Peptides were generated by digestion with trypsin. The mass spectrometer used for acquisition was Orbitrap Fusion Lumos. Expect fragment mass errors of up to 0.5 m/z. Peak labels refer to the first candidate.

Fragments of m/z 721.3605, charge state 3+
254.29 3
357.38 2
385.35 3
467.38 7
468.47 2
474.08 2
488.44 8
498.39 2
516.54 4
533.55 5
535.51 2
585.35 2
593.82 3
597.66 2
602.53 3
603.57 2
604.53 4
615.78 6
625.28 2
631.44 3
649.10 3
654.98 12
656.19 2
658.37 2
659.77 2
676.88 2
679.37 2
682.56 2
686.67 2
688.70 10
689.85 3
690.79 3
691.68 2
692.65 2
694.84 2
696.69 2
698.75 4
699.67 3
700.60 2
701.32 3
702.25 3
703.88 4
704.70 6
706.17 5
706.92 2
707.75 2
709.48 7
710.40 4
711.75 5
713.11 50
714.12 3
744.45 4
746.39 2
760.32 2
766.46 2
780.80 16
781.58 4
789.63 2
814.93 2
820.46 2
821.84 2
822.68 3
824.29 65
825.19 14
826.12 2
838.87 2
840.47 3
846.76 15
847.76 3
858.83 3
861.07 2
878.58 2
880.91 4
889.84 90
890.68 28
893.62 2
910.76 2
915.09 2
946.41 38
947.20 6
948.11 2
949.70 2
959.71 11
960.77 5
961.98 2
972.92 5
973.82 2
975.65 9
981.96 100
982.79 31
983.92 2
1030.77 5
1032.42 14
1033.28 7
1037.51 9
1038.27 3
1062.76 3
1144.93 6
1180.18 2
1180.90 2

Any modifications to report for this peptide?
No, there is none to report.

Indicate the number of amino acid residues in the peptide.
19 residues long.

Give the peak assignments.
y13^2+: 780.80
y14^2+: 824.29
y15^2+: 889.84
y16^2+: 946.41
y17^2+: 981.96
y17^3+: 654.98
y18^2+: 1032.42
y18^3+: 688.70
b4: 385.35
b9: 959.71
y7-H2O: 840.47
b9 13C: 960.77

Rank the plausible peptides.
{"VTALMSDQIDDDLDVDKLR": 0.99}

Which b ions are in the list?
b4 and b9.